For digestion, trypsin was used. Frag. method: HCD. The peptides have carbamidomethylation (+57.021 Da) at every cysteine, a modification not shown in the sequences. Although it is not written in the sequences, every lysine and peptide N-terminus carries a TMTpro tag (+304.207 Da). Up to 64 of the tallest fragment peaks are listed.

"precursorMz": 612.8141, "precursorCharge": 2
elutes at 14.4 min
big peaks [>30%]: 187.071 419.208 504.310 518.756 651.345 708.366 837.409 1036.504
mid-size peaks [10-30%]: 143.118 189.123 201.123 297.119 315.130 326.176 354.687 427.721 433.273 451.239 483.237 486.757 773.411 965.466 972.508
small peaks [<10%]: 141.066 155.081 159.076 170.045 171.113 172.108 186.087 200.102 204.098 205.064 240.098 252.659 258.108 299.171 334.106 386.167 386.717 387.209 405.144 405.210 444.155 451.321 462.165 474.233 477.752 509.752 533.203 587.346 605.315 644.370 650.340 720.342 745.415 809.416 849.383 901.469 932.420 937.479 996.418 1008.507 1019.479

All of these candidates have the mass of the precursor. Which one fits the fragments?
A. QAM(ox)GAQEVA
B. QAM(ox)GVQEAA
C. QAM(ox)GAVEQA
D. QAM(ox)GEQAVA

QAM(ox)GEQAVA, labeled D.

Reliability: 99%
Labelled peaks:
| m/z | ion |
|---|---|
| 171.113 | y2-H2O |
| 189.123 | y2 |
| 297.119 | GEQ-H2O internal |
| 299.171 | QAV internal |
| 315.130 | GEQ internal |
| 334.106 | M(ox)GE internal |
| 386.167 | GEQA internal |
| 405.144 | AM(ox)GE internal |
| 433.273 | b1 |
| 462.165 | M(ox)GEQ internal |
| 504.310 | b2 |
| 587.346 | b3-CH4SO |
| 644.370 | b4-CH4SO |
| 651.345 | b3 |
| 708.366 | b4 |
| 773.411 | b5-CH4SO |
| 809.416 | a5 |
| 837.409 | b5 |
| 901.469 | b6-CH4SO |
| 937.479 | a6 |
| 965.466 | b6 |
| 972.508 | b7-CH4SO |
| 1008.507 | a7 |
| 1019.479 | b7-NH3 |
| 1036.504 | b7 |